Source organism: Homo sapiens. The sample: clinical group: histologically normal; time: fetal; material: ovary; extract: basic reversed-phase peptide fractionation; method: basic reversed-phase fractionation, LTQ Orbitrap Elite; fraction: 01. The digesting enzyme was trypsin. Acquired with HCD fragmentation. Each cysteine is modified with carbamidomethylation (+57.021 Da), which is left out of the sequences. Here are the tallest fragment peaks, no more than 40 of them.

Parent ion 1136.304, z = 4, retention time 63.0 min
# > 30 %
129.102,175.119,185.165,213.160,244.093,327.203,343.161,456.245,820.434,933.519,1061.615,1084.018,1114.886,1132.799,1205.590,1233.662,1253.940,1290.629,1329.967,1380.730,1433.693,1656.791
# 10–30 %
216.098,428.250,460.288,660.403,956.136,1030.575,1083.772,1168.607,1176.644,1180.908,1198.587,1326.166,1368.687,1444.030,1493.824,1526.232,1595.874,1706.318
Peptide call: LVNEVTEFAKTCVADESAENCDKSLHTLFGDKLCTVATLR
Conf.: 90%
Mods: only the fixed ones
Monoisotopic mass: 4541.1877 Da
Cleavages seen: 18 of 39
Protein: Albumin (ALB, P02768)
Protein positions: 66-105
Organism: Homo sapiens
Explained peaks: 175.12: y1 +R; 460.29: y4 +ATL; 660.40: y6 +TV; 820.43: y7 +C; 933.52: y8 +L; 1061.62: y9 +K; 1176.64: y10 +D; 1233.66: y11 +G; 1380.73: y12 +F; 1493.82: y13 +L; 1030.58: y18++; 1368.69: y24++; 1526.23: y27++ +ADE; 1706.32: y30++ +TCV; 1329.97: y35+++; 1444.03: y38+++ +NEV; 213.16: b2 +LV; 327.20: b3 +N; 456.25: b4 +E; 185.17: a2; 428.25: a4; 216.10: NE-CO internal; 244.09: NE internal; 343.16: VNE internal